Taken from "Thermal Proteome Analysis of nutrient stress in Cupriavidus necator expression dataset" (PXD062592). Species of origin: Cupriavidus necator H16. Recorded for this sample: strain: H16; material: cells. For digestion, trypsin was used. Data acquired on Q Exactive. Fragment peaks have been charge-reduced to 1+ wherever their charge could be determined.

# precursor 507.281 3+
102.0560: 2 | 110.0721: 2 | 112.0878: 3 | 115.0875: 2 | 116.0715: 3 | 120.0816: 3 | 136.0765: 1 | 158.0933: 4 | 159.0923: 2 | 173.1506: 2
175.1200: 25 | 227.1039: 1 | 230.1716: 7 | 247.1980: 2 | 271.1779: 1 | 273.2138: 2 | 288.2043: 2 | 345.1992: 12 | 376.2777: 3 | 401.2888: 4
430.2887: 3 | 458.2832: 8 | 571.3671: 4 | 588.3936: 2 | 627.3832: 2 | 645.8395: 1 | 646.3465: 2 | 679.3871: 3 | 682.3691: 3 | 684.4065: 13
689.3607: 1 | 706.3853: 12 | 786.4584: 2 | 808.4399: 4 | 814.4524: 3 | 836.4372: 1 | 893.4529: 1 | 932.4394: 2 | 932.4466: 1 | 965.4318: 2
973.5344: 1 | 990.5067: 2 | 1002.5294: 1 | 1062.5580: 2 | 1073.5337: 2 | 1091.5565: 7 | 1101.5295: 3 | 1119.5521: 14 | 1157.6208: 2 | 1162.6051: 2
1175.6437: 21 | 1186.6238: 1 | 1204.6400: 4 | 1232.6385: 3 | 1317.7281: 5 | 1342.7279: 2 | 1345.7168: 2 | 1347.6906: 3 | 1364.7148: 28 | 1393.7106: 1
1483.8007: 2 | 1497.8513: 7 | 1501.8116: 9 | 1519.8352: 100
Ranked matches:
1. [TMT6plex]-DILNEGPEILR + a sodium ion in place of a proton (+21.982 Da) (site open)	probable, 90%
Precursor neutral mass: 1518.821 Da
Assignments: 175.1200: y1; 288.2043: y2; 401.2888: y3; 627.3832: y5; 684.4065: y6; 1062.5580: y9; 1175.6437: y10; 345.1992: b1; 458.2832: b2; 571.3671: b3; 836.4372: b5; 893.4529: b6; 990.5067: b7; 1119.5521: b8; 1232.6385: b9; 1345.7168: b10; 158.0933: y1-NH3; 271.1779: y2-NH3; 932.4466: y8-NH3; 430.2887: a2; 808.4399: a5; 1091.5565: a8; 1204.6400: a9; 1317.7281: a10; 1519.8352: p; 102.0560: immonium E; 112.0878: immonium R-NH3; 230.1716: intact tag